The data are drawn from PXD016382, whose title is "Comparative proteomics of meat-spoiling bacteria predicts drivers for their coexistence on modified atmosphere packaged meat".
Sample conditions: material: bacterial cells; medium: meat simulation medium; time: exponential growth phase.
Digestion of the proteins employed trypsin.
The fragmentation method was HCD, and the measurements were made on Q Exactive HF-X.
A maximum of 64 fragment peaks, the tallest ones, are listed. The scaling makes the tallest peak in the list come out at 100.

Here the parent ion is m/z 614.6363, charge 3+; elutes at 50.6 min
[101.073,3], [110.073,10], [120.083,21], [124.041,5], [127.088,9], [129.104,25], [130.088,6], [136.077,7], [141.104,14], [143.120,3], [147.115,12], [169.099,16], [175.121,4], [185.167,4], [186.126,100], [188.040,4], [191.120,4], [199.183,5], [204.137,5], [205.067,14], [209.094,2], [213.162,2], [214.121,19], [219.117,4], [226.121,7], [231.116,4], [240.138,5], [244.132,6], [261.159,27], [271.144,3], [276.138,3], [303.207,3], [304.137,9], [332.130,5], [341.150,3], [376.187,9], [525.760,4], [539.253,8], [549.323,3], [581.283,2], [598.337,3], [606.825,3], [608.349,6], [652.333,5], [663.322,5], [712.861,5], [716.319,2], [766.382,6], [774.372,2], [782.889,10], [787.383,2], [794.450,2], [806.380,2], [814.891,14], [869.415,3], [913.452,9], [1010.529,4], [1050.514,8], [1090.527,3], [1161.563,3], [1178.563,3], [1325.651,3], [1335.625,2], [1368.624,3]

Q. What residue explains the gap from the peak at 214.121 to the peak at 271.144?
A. The spacing of 57.023 matches glycine (G), whose residue mass is 57.021.

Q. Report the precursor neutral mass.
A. Applying (m/z − 1.00728) × 3 yields 1840.887 Da.

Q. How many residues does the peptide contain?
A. 15 residues long.

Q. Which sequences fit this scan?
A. NVGM(ox)VFQHFNLYDNK
Match confidence: 0.99

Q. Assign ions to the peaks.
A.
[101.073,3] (immonium Q), [110.073,10] (immonium H), [120.083,21] (immonium F), [124.041,5] (?), [127.088,9] (?), [129.104,25] (y1-H2O), [130.088,6] (y1-NH3), [136.077,7] (immonium Y), [141.104,14] (?), [143.120,3] (?), [147.115,12] (y1), [169.099,16] (?), [175.121,4] (?), [185.167,4] (?), [186.126,100] (a2), [188.040,4] (?), [191.120,4] (?), [199.183,5] (?), [204.137,5] (?), [205.067,14] (GM(ox) internal), [209.094,2] (?), [213.162,2] (?), [214.121,19] (b2), [219.117,4] (?), [226.121,7] (?), [231.116,4] (?), [240.138,5] (?), [244.132,6] (y2-NH3), [261.159,27] (y2), [271.144,3] (b3), [276.138,3] (FQ internal), [303.207,3] (?), [304.137,9] (VGM(ox) internal), [332.130,5] (?), [341.150,3] (?), [376.187,9] (y3), [525.760,4] (y8 2+), [539.253,8] (y4), [549.323,3] (?), [581.283,2] (y9-NH3 2+), [598.337,3] (?), [606.825,3] (?), [608.349,6] (?), [652.333,5] (y5), [663.322,5] (y10 2+), [712.861,5] (y11 2+), [716.319,2] (?), [766.382,6] (y6), [774.372,2] (b7-H2O), [782.889,10] (y13-CH4SO 2+), [787.383,2] (?), [794.450,2] (?), [806.380,2] (y13-NH3 2+), [814.891,14] (y13 2+), [869.415,3] (?), [913.452,9] (y7), [1010.529,4] (?), [1050.514,8] (y8), [1090.527,3] (?), [1161.563,3] (?), [1178.563,3] (y9), [1325.651,3] (y10), [1335.625,2] (?), [1368.624,3] (?)

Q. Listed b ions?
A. b2 and b3.

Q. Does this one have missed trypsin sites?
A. None present.

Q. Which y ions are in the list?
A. y1, y2, y3, y4, y5, y6, y7, y8, y9, y10, y11 and y13.

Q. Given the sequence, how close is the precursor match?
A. +16.5 ppm, based on a calculated m/z of 614.6262.